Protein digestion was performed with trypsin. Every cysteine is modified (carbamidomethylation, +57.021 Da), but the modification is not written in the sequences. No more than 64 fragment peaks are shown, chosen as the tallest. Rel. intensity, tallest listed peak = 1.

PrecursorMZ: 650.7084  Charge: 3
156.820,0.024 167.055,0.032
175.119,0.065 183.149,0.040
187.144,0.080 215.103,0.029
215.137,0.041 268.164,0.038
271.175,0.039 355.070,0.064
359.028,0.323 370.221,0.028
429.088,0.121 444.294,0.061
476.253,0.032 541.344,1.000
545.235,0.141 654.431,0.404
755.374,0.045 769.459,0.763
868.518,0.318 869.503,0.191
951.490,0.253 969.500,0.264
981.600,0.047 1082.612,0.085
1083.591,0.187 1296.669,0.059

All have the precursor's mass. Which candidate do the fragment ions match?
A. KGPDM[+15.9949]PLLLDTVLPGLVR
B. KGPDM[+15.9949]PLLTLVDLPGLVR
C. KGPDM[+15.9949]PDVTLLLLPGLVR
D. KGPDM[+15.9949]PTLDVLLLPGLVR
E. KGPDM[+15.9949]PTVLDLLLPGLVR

Select B (KGPDM[+15.9949]PLLTLVDLPGLVR).

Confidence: very high
Peaks accounted for: y1 175.119; int. LT-CO 187.144; int. VD 215.103; int. LT 215.137; int. LPG 268.164; y5++ 271.175; y4 444.294; b9-H2O++ 476.253; y5 541.344; b5 545.235; y6 654.431; b7 755.374; y7 769.459; y8 868.518; b9-H2O 951.490; b9 969.500; y9 981.600; b10 1082.612; b12 1296.669